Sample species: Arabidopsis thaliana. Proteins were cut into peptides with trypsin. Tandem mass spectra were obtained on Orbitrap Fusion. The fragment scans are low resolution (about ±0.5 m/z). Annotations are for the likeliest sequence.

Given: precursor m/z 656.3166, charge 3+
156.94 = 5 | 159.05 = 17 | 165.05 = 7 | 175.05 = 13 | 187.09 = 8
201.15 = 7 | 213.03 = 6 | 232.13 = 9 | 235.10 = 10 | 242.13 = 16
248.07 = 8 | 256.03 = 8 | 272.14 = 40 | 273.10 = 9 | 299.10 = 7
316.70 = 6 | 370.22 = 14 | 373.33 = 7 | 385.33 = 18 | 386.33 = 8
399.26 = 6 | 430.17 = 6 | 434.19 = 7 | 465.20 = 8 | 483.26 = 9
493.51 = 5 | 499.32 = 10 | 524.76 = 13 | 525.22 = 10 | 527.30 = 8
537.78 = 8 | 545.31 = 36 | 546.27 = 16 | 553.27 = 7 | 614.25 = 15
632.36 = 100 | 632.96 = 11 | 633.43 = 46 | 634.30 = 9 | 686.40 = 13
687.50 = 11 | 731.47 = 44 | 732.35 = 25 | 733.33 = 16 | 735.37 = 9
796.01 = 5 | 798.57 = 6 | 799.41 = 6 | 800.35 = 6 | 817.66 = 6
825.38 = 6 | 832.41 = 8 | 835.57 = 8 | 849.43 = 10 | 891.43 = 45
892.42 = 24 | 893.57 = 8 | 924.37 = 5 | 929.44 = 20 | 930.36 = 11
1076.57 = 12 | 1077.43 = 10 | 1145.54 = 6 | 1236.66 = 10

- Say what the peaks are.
  175.05 is y1; 272.14 is y2; 385.33 is y3; 545.31 is y4; 632.36 is y5; 316.70 is y5++; 731.47 is y6; 891.43 is y7; 370.22 is b3; 483.26 is b4; 929.44 is b8; 465.20 is b8++; 1076.57 is b9; 1236.66 is b10; 527.30 is y4-H2O; 614.25 is y5-H2O; 242.13 is b2 or b4++; 546.27 is y4 isotope; 732.35 is y6 isotope; 892.42 is y7 isotope; 930.36 is b8 isotope; 1077.43 is b9 isotope

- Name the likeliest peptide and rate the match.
  * LKQIEDSDFC[Carbamidomethyl]VSC[Carbamidomethyl]IPR - 99%

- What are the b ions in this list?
  b3, b4, b8, b9 and b10.

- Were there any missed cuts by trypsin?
  Yes, 1; the enzyme did not cut after K2.

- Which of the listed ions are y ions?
  y1, y2, y3, y4, y5, y6 and y7.

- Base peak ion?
  The signal at m/z 632.36 corresponds to y5, namely the last 5 residues (SCIPR), charge 1+.